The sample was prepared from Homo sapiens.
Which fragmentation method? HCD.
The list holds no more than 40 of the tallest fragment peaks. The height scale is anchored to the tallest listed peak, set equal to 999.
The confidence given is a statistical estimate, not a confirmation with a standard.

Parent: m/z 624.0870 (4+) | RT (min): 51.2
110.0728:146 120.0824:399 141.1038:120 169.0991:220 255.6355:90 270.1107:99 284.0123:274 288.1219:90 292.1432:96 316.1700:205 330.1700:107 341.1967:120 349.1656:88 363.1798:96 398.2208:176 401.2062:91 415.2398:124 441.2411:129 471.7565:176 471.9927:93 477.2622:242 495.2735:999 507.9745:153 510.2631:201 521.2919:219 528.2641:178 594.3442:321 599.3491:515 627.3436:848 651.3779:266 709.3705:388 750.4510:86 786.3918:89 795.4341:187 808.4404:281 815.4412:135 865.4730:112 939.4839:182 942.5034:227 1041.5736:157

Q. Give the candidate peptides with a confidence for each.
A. RFHSVPAFVLATDLMVDVPGHGK, confident

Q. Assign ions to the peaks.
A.
imm(H)	110.0728
imm(F)	120.0824
internal PA-CO	141.1038
internal PA	169.0991
b_4-H2O^2	255.6355
internal ATD-H2O	270.1107
internal ATD	288.1219
internal PGH	292.1432
internal PAF	316.1700
internal TDL	330.1700
y_3	341.1967
internal PGHG	349.1656
y_4	398.2208
internal LATD	401.2062
internal VPAF	415.2398
b_3	441.2411
b_8^2	471.7565
y_5	495.2735
b_4-H2O	510.2631
b_9^2	521.2919
y_6	594.3442
a_5	599.3491
b_5	627.3436
y_7	709.3705
b_7	795.4341
y_8	808.4404
y_9	939.4839
b_8	942.5034
b_9	1041.5736